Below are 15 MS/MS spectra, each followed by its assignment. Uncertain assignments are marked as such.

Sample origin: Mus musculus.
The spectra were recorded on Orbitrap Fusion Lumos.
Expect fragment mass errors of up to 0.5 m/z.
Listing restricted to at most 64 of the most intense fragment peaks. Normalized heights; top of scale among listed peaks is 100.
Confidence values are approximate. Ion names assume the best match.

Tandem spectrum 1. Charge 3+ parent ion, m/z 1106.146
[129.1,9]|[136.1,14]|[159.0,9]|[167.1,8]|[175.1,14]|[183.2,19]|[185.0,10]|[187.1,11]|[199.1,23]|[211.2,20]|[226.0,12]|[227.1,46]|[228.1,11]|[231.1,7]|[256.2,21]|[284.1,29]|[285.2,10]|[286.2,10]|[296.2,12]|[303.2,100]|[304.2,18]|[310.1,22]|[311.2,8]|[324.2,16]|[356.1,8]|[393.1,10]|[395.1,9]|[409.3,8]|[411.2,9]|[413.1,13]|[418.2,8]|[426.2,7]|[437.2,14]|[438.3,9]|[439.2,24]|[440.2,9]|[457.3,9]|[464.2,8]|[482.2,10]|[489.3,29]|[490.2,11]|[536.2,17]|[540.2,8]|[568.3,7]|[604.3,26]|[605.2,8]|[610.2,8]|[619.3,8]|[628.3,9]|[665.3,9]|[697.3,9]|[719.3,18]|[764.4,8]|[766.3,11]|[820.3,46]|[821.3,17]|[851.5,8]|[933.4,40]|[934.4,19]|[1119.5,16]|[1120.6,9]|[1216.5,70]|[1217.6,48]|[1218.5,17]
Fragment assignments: 175.1 = y1, 303.2 = y2, 418.2 = y3, 489.3 = y4, 604.3 = y5, 719.3 = y6, 820.3 = y7, 933.4 = y8, 1119.5 = y9, 1216.5 = y10, 231.1 = b2, 457.3 = b4, 766.3 = b7, 310.1 = b3-H2O, 439.2 = b4-H2O, 536.2 = b5-H2O, 159.0 = imm W, 440.2 = b4-H2O+i, 490.2 = y4+i, 605.2 = y5+i, 821.3 = y7+i, 934.4 = y8+i, 1120.6 = y9+i, 1217.6 = y10+i
Possible peptides:
1. ETPEPLVEEGPQS[Phospho]PEGESQPWLTDDADQR (50%)
2. ETPEPLVEEGPQSPEGES[Phospho]QPWLTDDADQR (40%)
The site of the modification is ambiguous.

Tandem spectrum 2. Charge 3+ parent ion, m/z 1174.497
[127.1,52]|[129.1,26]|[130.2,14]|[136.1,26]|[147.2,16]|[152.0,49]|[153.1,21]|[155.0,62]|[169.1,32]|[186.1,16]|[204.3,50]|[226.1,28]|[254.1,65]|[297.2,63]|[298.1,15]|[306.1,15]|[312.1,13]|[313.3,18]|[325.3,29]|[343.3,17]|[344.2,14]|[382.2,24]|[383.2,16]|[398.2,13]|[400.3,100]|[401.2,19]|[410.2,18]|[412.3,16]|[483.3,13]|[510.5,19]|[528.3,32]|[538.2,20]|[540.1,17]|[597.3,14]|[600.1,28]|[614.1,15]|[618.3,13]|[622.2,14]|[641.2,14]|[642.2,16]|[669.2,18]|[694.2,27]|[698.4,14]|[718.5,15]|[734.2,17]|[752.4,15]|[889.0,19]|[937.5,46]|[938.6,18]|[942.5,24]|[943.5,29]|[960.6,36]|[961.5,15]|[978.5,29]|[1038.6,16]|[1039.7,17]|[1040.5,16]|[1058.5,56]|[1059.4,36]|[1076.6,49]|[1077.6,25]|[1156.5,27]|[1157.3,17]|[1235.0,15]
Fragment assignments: 147.2 = y1, 204.3 = y2, 152.0 = y3²⁺, 400.3 = y4, 528.3 = y5, 937.5 = y9, 1038.6 = y10, 155.0 = b2, 254.1 = b3, 325.3 = b4, 382.2 = b5, 483.3 = b6, 540.1 = b7, 669.2 = b8, 129.1 = y1-H2O, 186.1 = y2-H2O, 752.4 = y7-NH3, 889.0 = y16-H3PO4²⁺, 1156.5 = b13-H2O, 127.1 = a2, 226.1 = a3, 641.2 = y6 or a8, 401.2 = y4+i, 938.6 = y9+i, 1157.3 = b13-H2O+i
Possible peptides:
1. GPVAGTGEDSESSSKEES[Phospho]DS[Phospho]EEETPAQIKPVGK (15%)
2. GPVAGTGEDSESSSKEES[Phospho]DSEEET[Phospho]PAQIKPVGK (10%)
3. GPVAGTGEDSESSSKEESDS[Phospho]EEET[Phospho]PAQIKPVGK (5%)
4. GPVAGTGEDSESS[Phospho]SKEES[Phospho]DSEEETPAQIKPVGK (5%)
The site of the modification is ambiguous.

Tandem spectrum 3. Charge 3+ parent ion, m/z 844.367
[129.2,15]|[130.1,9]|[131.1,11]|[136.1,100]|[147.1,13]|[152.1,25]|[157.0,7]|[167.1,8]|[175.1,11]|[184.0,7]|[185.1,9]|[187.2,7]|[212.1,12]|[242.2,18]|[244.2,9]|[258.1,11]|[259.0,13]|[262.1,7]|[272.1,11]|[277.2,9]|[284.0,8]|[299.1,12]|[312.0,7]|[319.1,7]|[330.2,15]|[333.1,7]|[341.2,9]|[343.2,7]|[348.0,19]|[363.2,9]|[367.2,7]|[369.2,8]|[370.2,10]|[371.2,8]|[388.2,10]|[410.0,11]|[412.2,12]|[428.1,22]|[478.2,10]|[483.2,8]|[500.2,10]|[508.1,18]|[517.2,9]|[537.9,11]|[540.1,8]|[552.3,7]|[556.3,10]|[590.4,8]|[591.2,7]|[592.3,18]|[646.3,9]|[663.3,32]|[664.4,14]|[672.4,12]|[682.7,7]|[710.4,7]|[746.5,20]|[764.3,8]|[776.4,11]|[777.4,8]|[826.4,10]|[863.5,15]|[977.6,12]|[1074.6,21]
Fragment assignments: 147.1 = y1, 262.1 = y2, 363.2 = y3, 478.2 = y4, 592.3 = y5, 663.3 = y6, 863.5 = y8, 977.6 = y9, 1074.6 = y10, 537.9 = y10²⁺, 242.2 = b2, 500.2 = b4, 129.2 = y1-H2O, 244.2 = y2-H2O, 646.3 = y6-NH3, 483.2 = b4-NH3, 343.2 = a3, 776.4 = y7 or b6, 664.4 = y6+i
Possible peptides:
1. LQEEFEATLGGS[Phospho]DPNSIANDTDK (55%)
2. LQEEFEAT[Phospho]LGGSDPNSIANDTDK (45%)
The site of the modification is ambiguous.

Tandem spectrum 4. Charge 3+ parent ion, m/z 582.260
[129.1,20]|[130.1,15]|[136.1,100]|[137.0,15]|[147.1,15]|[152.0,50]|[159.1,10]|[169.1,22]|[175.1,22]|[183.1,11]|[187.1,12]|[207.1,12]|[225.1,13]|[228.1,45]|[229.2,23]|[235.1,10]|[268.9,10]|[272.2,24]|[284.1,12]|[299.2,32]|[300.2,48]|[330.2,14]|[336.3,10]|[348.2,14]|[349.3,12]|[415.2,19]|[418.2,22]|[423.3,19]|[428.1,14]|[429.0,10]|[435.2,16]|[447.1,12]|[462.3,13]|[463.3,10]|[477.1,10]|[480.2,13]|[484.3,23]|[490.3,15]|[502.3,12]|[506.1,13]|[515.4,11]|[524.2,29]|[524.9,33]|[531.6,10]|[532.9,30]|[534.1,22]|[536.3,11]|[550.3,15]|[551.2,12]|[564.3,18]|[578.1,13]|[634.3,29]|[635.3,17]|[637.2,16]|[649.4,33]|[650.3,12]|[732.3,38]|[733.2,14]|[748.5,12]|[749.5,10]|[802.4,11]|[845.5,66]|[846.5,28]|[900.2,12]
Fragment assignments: 175.1 = y1, 550.3 = y5, 649.4 = y6, 748.5 = y7, 845.5 = y8, 423.3 = y8²⁺, 225.1 = b2, 578.1 = b5, 732.3 = b7, 415.2 = b8²⁺, 900.2 = b9, 418.2 = y4-H2O, 207.1 = b2-H2O, 183.1 = b4-H3PO4²⁺, 480.2 = b5-H3PO4, 634.3 = b7-H3PO4, 802.4 = b9-H3PO4, 650.3 = y6+i, 733.2 = b7+i, 846.5 = y8+i
Possible peptides:
1. HSAS[Phospho]DPGPAPVVNSSSR (70%)
2. HS[Phospho]ASDPGPAPVVNSSSR (25%)
The site of the modification is ambiguous.

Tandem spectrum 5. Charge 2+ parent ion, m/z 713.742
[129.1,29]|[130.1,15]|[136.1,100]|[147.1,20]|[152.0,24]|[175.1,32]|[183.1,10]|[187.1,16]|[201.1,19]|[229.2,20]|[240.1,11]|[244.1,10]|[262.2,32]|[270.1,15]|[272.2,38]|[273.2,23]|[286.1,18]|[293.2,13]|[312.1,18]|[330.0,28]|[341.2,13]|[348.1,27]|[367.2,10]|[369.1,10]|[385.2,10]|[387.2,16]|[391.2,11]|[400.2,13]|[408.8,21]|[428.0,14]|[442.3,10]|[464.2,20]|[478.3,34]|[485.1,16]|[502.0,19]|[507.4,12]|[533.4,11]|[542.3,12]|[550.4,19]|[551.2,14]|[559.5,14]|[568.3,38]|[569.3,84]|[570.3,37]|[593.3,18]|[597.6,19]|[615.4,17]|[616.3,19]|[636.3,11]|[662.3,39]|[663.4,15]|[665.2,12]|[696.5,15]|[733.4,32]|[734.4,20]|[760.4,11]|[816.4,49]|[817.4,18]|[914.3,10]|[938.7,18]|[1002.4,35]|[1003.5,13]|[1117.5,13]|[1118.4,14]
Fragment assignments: 175.1 = y1, 262.2 = y2, 391.2 = y3, 478.3 = y4, 593.3 = y5, 760.4 = y6, 229.2 = b2, 286.1 = b3, 244.1 = y2-H2O, 662.3 = y6-H3PO4, 733.4 = y7-H3PO4, 914.3 = y8-H3PO4, 569.3 = b6-H3PO4, 201.1 = a2, 387.2 = a4, 568.3 = a5, 570.3 = b6-H3PO4+i, 663.4 = y6-H3PO4+i, 734.4 = y7-H3PO4+i
Possible peptides:
1. LDGET[Phospho]AS[Phospho]DSESR (98%)
Mods: phosphorylation on T5 and phosphorylation on S7; Chemical formula: C48H81N15O31P2; Monoisotopic mass: 1425.4698 Da; Backbone bonds with an ion: 8 of 11; Order not shown by the fragments: L1-D2, E4-A6

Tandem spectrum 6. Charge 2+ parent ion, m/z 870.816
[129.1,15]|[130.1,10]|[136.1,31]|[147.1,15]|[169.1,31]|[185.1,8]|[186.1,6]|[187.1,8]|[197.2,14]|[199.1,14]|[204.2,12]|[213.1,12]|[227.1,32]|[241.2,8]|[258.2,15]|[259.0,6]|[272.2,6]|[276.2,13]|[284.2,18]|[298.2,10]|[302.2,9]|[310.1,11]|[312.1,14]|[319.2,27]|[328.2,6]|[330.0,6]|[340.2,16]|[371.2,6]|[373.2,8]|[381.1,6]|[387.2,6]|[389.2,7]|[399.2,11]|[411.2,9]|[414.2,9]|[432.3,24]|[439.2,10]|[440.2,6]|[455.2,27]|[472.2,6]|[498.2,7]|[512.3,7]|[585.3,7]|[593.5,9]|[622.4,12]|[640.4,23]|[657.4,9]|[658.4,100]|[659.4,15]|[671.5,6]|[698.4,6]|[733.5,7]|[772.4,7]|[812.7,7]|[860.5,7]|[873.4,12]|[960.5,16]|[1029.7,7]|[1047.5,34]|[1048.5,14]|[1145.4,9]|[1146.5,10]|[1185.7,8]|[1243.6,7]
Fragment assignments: 147.1 = y1, 276.2 = y2, 1243.6 = y10, 622.4 = y10²⁺, 187.1 = b2, 302.2 = b3, 399.2 = b4, 498.2 = b5, 585.3 = b6, 129.1 = y1-H2O, 258.2 = y2-H2O, 387.2 = y3-NH3, 1145.4 = y10-H3PO4, 671.5 = y12-H3PO4²⁺, 772.4 = y14-H3PO4²⁺, 169.1 = b2-H2O, 284.2 = b3-H2O, 381.1 = b4-H2O, 371.2 = a4, 860.5 = a9
Possible peptides:
1. VSDPVSSSES[Phospho]S[Phospho]DQEK (30%)
2. VSDPVSS[Phospho]SESS[Phospho]DQEK (20%)
3. VSDPVSS[Phospho]S[Phospho]ESSDQEK (15%)
4. VSDPVSSS[Phospho]ESS[Phospho]DQEK (15%)
The site of the modification is ambiguous.

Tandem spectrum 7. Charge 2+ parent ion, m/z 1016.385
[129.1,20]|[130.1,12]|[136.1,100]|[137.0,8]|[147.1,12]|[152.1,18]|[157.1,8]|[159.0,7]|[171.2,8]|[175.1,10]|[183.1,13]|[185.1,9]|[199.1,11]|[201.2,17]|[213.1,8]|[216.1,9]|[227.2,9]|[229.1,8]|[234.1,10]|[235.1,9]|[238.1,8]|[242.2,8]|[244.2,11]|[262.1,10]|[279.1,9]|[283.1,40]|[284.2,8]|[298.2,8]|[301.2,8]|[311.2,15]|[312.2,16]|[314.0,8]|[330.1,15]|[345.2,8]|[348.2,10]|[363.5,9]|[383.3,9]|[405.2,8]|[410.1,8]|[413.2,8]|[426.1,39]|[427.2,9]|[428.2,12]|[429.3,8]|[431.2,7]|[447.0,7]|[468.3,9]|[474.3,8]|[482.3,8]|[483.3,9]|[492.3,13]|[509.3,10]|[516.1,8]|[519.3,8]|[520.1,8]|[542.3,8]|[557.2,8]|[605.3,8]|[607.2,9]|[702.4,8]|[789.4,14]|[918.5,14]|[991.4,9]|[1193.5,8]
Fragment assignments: 147.1 = y1, 234.1 = y2, 492.3 = y4, 607.2 = y5, 311.2 = b2, 426.1 = b3, 129.1 = y1-H2O, 216.1 = y2-H2O, 345.2 = y3-H2O, 474.3 = y4-H2O, 789.4 = y7-H3PO4, 991.4 = y9-H3PO4, 1193.5 = y11-H3PO4, 283.1 = a2, 136.1 = imm Y, 427.2 = b3+i
Possible peptides:
1. FYDLSDSDSDLS[Phospho]DEESK (85%)
2. FYDLSDSDS[Phospho]DLSDEESK (10%)
The site of the modification is ambiguous.
Mods: phosphorylation on S12; Chemical formula: C81H119N18O41P; Monoisotopic mass: 2030.7518 Da; Backbone bonds with an ion: 6 of 16; Order not shown by the fragments: F1-Y2, L4-S12

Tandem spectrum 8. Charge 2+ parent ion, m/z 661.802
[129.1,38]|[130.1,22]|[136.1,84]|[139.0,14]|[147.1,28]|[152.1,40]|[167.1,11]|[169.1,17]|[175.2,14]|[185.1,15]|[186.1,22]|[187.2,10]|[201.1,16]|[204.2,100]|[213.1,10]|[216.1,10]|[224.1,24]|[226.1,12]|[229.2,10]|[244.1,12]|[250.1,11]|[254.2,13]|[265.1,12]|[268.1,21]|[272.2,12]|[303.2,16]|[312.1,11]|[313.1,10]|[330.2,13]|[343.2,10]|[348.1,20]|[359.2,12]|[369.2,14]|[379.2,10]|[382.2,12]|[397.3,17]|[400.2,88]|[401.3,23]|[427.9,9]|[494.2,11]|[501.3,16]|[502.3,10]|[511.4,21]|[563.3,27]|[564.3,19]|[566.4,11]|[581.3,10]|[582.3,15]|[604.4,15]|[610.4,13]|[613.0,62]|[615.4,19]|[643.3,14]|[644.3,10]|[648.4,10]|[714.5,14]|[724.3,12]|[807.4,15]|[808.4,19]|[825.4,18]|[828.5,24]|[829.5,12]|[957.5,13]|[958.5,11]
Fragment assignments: 147.1 = y1, 204.2 = y2, 303.2 = y3, 400.2 = y4, 501.3 = y5, 615.4 = y6, 714.5 = y7, 828.5 = y8, 957.5 = y9, 265.1 = b2, 129.1 = y1-H2O, 186.1 = y2-H2O, 382.2 = y4-H2O, 167.1 = b2-H3PO4, 268.1 = b3-H3PO4, 348.1 = b3-H2O, 610.4 = b6-H3PO4, 724.3 = b7-H3PO4, 825.4 = b8-H3PO4, 581.3 = a5, 613.0 = p-H3PO4²⁺, 401.3 = y4+i, 829.5 = y8+i
Possible peptides:
1. S[Phospho]PTENVNTPVGK (90%)
2. SPT[Phospho]ENVNTPVGK (5%)
The site of the modification is ambiguous.
Mods: phosphorylation on S1; Chemical formula: C52H88N15O23P; Monoisotopic mass: 1321.5915 Da; Backbone bonds with an ion: 10 of 11; Order not shown by the fragments: S1-P2

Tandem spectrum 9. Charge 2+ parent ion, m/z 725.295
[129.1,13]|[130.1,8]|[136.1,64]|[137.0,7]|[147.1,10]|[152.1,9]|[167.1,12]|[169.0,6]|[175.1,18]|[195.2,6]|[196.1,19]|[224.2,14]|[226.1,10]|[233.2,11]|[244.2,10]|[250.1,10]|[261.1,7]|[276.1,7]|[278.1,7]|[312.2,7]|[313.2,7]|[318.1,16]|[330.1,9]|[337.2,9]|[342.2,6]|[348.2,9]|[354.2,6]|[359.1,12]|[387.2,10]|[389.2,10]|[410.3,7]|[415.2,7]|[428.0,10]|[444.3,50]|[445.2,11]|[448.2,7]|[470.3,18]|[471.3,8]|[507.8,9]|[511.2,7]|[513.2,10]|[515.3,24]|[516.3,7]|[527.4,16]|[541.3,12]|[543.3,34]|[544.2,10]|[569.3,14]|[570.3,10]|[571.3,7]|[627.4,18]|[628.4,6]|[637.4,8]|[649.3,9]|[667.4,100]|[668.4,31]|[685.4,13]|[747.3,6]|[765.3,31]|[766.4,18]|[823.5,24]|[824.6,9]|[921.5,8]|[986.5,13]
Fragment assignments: 175.1 = y1, 276.1 = y2, 444.3 = y4, 765.3 = y7, 921.5 = y9, 685.4 = b6, 513.2 = y5-H3PO4, 667.4 = y7-H3PO4, 747.3 = y7-H2O, 823.5 = y9-H3PO4, 986.5 = y10-H3PO4, 348.2 = b3-H2O, 511.2 = b4-H2O, 136.1 = imm Y, 445.2 = y4+i, 824.6 = y9-H3PO4+i
Possible peptides:
1. TS[Phospho]PYGVPGS[Phospho]PATR (85%)
2. T[Phospho]SPYGVPGS[Phospho]PATR (15%)
The site of the modification is ambiguous.
Mods: phosphorylation on S2 and phosphorylation on S9; Chemical formula: C56H90N16O25P2; Monoisotopic mass: 1448.5738 Da; Backbone bonds with an ion: 5 of 12; Order not shown by the fragments: T1-Y4, G5-V6, P7-S9, P10-A11

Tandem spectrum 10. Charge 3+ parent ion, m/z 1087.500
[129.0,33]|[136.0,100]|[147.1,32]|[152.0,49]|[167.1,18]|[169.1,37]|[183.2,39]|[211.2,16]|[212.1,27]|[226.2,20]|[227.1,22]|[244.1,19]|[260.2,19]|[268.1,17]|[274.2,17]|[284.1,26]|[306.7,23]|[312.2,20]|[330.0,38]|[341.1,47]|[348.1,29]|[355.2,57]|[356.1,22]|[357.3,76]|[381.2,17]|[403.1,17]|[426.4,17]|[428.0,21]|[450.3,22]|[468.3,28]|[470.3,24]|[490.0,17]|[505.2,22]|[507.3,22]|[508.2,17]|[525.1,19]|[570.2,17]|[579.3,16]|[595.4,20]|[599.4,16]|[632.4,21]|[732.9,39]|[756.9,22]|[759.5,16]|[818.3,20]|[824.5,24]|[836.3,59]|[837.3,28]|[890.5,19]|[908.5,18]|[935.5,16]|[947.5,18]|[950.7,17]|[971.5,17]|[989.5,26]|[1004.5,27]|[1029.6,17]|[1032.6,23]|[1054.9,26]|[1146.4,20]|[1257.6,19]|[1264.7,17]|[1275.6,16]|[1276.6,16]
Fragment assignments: nothing assigned
Possible peptides: no confident match

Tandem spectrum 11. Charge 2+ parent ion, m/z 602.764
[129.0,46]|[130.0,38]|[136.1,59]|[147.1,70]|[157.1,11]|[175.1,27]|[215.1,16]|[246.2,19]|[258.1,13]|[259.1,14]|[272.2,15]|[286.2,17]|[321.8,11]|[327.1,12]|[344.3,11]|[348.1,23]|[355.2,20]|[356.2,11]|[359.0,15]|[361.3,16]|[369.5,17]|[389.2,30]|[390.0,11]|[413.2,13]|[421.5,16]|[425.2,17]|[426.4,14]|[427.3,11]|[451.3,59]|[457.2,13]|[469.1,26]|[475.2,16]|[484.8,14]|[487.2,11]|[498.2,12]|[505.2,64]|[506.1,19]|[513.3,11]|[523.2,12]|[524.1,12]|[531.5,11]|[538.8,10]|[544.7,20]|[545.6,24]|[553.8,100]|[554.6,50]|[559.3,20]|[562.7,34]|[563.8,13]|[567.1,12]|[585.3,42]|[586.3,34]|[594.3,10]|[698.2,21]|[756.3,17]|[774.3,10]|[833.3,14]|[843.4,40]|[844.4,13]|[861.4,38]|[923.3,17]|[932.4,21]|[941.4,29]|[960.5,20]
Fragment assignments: 147.1 = y1, 246.2 = y2, 286.2 = b2, 698.2 = b6, 355.2 = b3-H3PO4, 513.3 = b5-H3PO4, 344.3 = b7-H3PO4²⁺, 774.3 = b8-H3PO4, 861.4 = b9-H3PO4, 941.4 = b9-H2O, 960.5 = b10-H3PO4, 129.0 = a1, 258.1 = a2, 425.2 = a3, 553.8 = p-H3PO4²⁺
Possible peptides:
1. RES[Phospho]ASSSSSVK (55%)
2. RESAS[Phospho]SSSSVK (20%)
3. RESASS[Phospho]SSSVK (10%)
The site of the modification is ambiguous.

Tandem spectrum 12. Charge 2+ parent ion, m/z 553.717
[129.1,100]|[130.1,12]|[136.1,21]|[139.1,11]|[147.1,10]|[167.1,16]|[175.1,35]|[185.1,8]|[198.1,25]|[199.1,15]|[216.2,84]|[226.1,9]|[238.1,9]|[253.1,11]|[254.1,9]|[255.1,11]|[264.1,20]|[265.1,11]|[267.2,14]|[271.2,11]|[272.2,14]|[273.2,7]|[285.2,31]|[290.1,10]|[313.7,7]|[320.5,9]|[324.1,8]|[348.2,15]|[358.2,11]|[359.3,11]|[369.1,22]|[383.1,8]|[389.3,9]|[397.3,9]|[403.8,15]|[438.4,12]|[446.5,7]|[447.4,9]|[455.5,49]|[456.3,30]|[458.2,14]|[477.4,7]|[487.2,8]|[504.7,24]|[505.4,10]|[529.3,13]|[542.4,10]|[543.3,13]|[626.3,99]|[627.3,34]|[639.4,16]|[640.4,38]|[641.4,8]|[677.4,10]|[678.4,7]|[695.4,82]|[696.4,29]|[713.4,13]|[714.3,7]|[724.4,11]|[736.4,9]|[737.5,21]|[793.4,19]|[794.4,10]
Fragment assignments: 175.1 = y1, 290.1 = y2, 389.3 = y3, 724.4 = y6, 446.5 = y7²⁺, 216.2 = b2, 383.1 = b3, 272.2 = y2-H2O, 458.2 = y4-H3PO4, 529.3 = y5-H3PO4, 626.3 = y6-H3PO4, 313.7 = y6-H3PO4²⁺, 793.4 = y7-H3PO4, 198.1 = b2-H2O, 285.2 = b3-H3PO4, 794.4 = y7-H3PO4+i
Possible peptides:
1. SKS[Phospho]PAS[Phospho]VDR (99%)
Mods: phosphorylation on S3 and phosphorylation on S6; Chemical formula: C38H69N13O21P2; Monoisotopic mass: 1105.4206 Da; Backbone bonds with an ion: 5 of 8; Order not shown by the fragments: S1-K2, P4-S6

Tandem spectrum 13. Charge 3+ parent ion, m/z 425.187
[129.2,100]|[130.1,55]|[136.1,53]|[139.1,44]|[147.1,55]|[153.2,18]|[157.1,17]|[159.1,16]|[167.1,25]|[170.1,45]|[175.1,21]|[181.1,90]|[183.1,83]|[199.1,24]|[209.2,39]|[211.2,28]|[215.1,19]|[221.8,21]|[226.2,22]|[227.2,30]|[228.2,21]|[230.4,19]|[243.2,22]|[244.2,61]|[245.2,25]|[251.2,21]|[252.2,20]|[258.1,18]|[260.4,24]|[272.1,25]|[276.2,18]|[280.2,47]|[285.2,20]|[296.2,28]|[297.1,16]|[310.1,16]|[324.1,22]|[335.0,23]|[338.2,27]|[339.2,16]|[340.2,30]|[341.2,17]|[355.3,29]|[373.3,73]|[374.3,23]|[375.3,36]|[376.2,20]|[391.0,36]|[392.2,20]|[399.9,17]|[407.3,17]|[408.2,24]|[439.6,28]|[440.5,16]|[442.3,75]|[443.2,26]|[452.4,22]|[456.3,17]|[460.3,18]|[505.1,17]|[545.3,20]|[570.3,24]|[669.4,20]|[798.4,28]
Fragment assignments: 147.1 = y1, 276.2 = y2, 373.3 = y3, 129.2 = y1-H2O, 258.1 = y2-H2O, 570.3 = y5-H3PO4, 669.4 = y6-H3PO4, 798.4 = y7-H3PO4, 399.9 = y7-H3PO4²⁺, 167.1 = b2-H3PO4, 280.2 = b3-H3PO4, 442.3 = y4-H3PO4 or b7-H2O²⁺, 505.1 = y8²⁺ or y9-H3PO4²⁺, 374.3 = y3+i
Possible peptides:
1. S[Phospho]PIEVKS[Phospho]PEK (99%)
Mods: phosphorylation on S1 and phosphorylation on S7; Chemical formula: C49H86N12O23P2; Monoisotopic mass: 1272.5404 Da; Backbone bonds with an ion: 3 of 9; Order not shown by the fragments: S1-S7

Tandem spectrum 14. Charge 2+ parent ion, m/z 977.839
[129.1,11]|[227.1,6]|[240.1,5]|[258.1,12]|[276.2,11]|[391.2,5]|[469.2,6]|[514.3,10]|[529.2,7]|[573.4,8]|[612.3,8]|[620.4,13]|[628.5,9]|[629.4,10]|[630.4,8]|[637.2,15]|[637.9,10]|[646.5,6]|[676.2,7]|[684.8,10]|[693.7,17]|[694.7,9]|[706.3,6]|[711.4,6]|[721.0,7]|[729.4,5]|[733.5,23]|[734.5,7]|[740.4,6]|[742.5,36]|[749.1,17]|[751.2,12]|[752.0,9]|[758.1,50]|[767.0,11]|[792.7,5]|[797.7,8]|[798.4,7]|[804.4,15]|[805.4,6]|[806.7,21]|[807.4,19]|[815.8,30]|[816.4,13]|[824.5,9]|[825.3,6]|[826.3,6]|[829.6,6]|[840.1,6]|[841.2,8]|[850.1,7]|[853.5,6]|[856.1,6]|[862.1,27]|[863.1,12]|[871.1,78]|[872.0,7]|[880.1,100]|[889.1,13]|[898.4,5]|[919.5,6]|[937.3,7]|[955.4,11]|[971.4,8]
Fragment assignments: nothing assigned
Possible peptides: no reliable match

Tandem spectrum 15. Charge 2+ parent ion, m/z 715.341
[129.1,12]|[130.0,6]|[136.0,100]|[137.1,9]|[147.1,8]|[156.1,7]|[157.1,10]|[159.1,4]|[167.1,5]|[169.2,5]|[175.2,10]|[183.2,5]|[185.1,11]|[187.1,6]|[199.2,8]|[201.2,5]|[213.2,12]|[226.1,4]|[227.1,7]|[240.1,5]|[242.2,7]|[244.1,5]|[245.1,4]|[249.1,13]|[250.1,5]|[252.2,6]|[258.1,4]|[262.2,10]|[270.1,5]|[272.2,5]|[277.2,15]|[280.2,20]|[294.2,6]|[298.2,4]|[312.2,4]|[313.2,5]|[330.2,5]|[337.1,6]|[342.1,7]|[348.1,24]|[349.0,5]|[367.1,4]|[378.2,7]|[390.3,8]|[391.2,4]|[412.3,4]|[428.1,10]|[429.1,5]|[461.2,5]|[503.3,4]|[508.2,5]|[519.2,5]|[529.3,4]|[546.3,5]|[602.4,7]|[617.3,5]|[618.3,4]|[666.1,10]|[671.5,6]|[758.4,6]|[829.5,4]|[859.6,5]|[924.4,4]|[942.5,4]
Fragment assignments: 175.2 = y1, 262.2 = y2, 602.4 = y5, 277.2 = b2, 390.3 = b3, 503.3 = b4, 157.1 = y1-H2O, 244.1 = y2-H2O, 758.4 = y7-H3PO4, 829.5 = y8-H3PO4, 942.5 = y9-H3PO4, 249.1 = a2
Possible peptides:
1. YLLLASS[Phospho]PQDSR (85%)
2. YLLLAS[Phospho]SPQDSR (10%)
The site of the modification is ambiguous.
Mods: phosphorylation on S7; Chemical formula: C59H97N16O23P; Monoisotopic mass: 1428.6650 Da; Backbone bonds with an ion: 6 of 11; Order not shown by the fragments: Y1-L2, A5-S7, P8-D10